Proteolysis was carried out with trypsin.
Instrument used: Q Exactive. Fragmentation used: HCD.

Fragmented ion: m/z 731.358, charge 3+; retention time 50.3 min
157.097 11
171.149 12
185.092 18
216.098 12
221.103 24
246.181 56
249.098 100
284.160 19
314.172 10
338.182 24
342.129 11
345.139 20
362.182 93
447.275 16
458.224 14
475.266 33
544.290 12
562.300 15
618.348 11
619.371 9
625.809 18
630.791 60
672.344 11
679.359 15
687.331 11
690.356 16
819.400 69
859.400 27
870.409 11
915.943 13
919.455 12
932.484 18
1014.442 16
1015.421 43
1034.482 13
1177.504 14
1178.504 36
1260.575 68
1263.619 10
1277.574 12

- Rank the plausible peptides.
  [Gln->pyro-Glu]-QHLLSQELPEDWDKEDVK
Confidence in the match: 99%

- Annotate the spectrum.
  216.098 (internal SQ), 221.103 (a2), 246.181 (y2), 249.098 (b2), 342.129 (internal PED), 345.139 (internal SQE), 362.182 (b3), 447.275 (a4), 458.224 (internal LSQE), 475.266 (b4), 544.290 (b5-H2O), 562.300 (b5), 618.348 (y5), 630.791 (y10++), 672.344 (b6-H2O), 687.331 (y11++), 690.356 (b6), 819.400 (b7), 859.400 (y14++), 915.943 (y15++), 919.455 (y7), 932.484 (b8), 1034.482 (y8), 1260.575 (y10)

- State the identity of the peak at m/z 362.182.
  The peak at m/z 362.182 is the ion b3, which here means the first 3 residues (QHL), charge 1+.